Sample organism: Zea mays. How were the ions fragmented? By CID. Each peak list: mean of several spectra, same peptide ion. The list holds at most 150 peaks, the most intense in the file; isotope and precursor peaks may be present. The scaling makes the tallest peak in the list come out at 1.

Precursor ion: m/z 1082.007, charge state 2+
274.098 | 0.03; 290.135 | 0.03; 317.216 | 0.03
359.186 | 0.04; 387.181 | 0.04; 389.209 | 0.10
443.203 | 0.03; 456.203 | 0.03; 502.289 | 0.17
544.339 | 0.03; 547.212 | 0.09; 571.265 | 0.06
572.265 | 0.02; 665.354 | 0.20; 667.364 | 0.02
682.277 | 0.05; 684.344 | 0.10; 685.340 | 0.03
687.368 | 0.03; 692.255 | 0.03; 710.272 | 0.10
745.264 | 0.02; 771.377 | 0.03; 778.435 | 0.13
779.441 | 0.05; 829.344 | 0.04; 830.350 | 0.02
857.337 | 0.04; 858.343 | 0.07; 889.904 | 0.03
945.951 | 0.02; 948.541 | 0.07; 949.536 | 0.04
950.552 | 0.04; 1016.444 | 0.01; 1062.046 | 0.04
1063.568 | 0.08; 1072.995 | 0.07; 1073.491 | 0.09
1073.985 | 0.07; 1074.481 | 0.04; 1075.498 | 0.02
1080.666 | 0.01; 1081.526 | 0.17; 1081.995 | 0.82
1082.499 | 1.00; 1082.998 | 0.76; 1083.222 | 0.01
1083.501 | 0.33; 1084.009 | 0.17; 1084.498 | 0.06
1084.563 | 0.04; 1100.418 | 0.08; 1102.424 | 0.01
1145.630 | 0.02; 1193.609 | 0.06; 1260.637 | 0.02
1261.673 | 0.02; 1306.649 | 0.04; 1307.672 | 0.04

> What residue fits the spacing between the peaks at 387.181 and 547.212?
The gap comes to 160.031. The residue that fits is cysteine (C) with carbamidomethylation, residue mass 160.031.

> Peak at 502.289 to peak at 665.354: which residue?
Between the peaks lies a gap of 163.065, matching tyrosine (Y), for which the residue mass is 163.063.

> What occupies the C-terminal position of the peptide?
Arginine, R.

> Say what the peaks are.
274.098 b3+, 359.186 a4+, 387.181 b4+, 389.209 y3+, 502.289 y4+, 547.212 b5+, 665.354 y5+, 682.277 a6+, 692.255 b6-H2O+, 710.272 b6+, 778.435 y6+, 779.441 y6+ isotope, 829.344 a7+, 830.350 a7+ isotope, 857.337 b7+, 948.541 y8+, 949.536 y8+ isotope, 950.552 y8+ 2nd isotope, 1063.568 y9+, 1072.995 parent-H2O++, 1073.491 parent-H2O++ isotope, 1073.985 parent-H2O++ 2nd isotope, 1074.481 parent-H2O++ 3rd isotope, 1081.995 parent++, 1082.499 parent++ isotope, 1082.998 parent++ 2nd isotope, 1083.501 parent++ 3rd isotope, 1100.418 b9+, 1306.649 y11+, 1307.672 y11+ isotope

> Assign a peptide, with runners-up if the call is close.
TGDLC[+57.0215]YFNEDGLLYIVDR (99%)

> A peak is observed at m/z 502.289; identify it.
That peak, m/z 502.289, is y4+: the last 4 residues (IVDR), charge 1+.

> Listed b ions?
b3, b4, b5, b6, b7 and b9.